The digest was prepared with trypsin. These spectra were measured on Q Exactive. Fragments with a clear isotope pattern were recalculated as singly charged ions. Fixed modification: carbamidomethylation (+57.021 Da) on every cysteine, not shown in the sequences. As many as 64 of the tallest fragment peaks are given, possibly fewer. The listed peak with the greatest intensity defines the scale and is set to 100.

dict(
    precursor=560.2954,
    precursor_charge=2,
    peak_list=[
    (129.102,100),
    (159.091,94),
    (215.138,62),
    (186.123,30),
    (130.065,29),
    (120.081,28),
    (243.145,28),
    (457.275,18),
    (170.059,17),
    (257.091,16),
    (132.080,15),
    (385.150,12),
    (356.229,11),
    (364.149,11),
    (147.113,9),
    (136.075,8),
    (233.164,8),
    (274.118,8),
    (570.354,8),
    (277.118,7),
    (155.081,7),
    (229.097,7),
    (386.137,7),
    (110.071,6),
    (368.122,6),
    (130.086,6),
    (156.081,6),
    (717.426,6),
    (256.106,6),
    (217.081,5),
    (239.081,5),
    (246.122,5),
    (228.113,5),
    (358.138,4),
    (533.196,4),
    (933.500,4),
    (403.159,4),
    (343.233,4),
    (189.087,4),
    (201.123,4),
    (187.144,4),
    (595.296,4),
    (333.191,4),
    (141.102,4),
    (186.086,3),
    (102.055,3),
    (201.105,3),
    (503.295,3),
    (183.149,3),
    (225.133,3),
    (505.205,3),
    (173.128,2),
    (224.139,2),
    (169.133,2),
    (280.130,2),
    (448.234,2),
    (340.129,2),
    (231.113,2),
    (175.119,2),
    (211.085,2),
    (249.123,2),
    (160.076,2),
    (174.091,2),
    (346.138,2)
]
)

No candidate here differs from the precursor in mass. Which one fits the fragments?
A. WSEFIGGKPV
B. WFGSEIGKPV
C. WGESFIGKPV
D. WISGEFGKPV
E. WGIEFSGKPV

Answer: A
Count of matched b and y ions: 8 for A, 3 for B, 3 for C, 3 for D and 3 for E.

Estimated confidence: 99%
Ions assigned: {"imm(E)": 102.06, "imm(F)": 120.08, "imm(W)": 159.09, "y2": 215.14, "int. GGK": 243.15, "a2": 246.12, "b2-H2O": 256.11, "b2": 274.12, "y3": 343.23, "int. SEF-H2O": 346.14, "int. IGGK": 356.23, "int. SEF": 364.15, "b3-H2O": 385.15, "b3": 403.16, "y5": 457.28, "y6": 570.35, "y7": 717.43, "y9": 933.50}